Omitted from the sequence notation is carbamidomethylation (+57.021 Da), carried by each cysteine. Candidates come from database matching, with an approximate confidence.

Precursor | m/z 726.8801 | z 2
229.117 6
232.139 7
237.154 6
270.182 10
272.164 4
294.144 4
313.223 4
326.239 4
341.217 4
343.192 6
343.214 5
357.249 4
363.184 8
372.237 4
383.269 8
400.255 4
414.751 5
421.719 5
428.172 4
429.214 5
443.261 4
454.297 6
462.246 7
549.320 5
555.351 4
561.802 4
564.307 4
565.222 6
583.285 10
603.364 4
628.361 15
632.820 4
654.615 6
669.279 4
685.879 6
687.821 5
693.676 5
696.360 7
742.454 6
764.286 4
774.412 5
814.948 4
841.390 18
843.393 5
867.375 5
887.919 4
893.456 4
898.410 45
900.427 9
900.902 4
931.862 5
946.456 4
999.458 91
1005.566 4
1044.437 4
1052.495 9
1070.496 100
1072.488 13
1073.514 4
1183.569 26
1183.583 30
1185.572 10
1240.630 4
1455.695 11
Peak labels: 232.139 (y2+); 363.184 (y3+); 462.246 (y4+); 841.390 (y7+); 898.410 (y8+); 999.458 (y9+); 1070.496 (y10+); 1183.583 (y11+); 270.182 (b3+); 383.269 (b4+); 454.297 (b5+); 555.351 (b6+); 1052.495 (y10-H2O+); 583.285 (y11-H2O++); 632.820 (y12-H2O++)
Best candidate: GIVIATGDYTVMGR
How sure: 0.99
Monoisotopic mass: 1451.7442 Da
Mass error: +1.0 ppm
Intensity explained: 56%
Bonds covered: 8 of 13
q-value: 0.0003
Observed mass: 1451.746 Da

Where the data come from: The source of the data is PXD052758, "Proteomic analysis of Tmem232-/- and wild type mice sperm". Material from Mus musculus was analysed. Proteins were digested with trypsin. Data were collected on timsTOF Pro. Fragments with a clear isotope pattern were recalculated as singly charged ions.